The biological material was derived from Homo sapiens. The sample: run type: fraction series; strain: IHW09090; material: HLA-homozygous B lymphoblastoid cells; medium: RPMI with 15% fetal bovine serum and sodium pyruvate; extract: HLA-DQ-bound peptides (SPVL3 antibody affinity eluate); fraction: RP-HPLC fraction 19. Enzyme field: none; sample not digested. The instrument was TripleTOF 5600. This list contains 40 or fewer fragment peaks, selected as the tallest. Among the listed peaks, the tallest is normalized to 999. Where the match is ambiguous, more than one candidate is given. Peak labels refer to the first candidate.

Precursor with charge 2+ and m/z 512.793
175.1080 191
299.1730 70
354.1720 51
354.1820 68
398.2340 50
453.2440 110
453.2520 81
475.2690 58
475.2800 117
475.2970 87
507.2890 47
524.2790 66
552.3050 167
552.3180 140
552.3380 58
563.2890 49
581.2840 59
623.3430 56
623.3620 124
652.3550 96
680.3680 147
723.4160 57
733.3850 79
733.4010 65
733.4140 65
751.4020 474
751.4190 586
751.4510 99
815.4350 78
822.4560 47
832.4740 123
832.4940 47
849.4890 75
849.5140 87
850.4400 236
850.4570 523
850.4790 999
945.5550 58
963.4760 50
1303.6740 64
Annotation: y2 +VG = 175.11; b5 = 354.18; b6 +V = 453.24; b7 +V = 552.32; b8 +A = 623.34; b9 +G = 680.37; b10 +A = 751.40; b11 +V = 850.48; b10-H2O = 733.40; b11-H2O = 832.47; a10 = 723.42; int. GAAV = 299.17
Candidates:
* GPGAAVVAGAVVG (secure)
Chemical formula: C45H77N13O14 | Share of listed intensity explained: 44% | Backbone bonds with an ion: 7 of 12 | From protein: Endothelial cell-selective adhesion molecule (ESAM, Q96AP7) | Residues: 244-256 | Protein's organism: Homo sapiens | Observed mass: 1023.571 Da | Residues the ladder does not order: G1-A5, V12-G13